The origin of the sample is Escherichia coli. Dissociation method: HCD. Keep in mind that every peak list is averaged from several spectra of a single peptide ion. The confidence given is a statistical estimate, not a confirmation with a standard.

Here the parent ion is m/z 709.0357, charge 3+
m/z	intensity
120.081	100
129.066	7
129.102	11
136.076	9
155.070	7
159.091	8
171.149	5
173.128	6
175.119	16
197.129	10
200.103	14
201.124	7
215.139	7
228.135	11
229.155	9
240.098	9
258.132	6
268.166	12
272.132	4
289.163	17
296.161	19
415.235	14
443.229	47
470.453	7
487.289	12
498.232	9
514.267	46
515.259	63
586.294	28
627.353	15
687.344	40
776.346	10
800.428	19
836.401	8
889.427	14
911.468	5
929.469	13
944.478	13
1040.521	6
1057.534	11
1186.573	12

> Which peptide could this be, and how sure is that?
E[-18.0106]AIFALAQIEQELTAPENR [near certain]

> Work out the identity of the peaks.
imm(F) 120.081
y1 175.119
int. LT-H2O 197.129
int. AQ 200.103
int. LT 215.139
y4²⁺ 258.132
a3 268.166
y2-NH3 272.132
y2 289.163
b3 296.161
a4 415.235
b4 443.229
y4-NH3 498.232
b5 514.267
y4 515.259
y5 586.294
b6 627.353
y6 687.344
y7 800.428
y8-H2O 911.468
y8 929.469
y9 1057.534
y10 1186.573

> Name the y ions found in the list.
y1, y2, y4, y5, y6, y7, y8, y9 and y10.

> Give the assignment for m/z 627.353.
The ion b6 accounts for m/z 627.353: the first 6 residues (EAIFAL), charge 1+.